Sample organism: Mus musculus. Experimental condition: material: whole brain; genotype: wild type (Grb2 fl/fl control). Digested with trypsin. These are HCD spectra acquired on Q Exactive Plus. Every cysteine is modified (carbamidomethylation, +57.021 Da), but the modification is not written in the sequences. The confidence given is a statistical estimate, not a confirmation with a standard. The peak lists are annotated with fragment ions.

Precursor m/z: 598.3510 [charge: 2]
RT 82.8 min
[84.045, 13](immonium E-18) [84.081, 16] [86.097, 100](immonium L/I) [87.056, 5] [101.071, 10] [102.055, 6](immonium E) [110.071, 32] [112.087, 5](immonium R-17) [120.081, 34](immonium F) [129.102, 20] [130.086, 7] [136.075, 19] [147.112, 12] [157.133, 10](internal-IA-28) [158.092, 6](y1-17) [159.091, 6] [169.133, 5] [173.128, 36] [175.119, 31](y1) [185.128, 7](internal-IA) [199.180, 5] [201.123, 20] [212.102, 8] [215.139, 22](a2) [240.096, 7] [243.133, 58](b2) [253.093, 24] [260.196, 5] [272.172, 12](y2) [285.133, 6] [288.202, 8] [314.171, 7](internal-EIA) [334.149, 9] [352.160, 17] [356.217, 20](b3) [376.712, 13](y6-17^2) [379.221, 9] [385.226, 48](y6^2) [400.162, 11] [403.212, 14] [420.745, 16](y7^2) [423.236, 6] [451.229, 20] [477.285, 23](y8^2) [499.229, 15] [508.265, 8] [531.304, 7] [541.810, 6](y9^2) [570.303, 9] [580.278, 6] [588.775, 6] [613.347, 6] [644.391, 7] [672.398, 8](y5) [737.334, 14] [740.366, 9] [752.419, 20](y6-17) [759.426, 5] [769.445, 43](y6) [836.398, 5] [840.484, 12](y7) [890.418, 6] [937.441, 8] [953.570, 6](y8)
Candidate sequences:
1. LEIAPPFRPR [99%]
Monoisotopic mass: 1194.6873 Da
Error: +0.1 ppm
Matched intensity: 54%
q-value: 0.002
Neutral mass: 1194.687 Da
Order taken from the database: P6-R8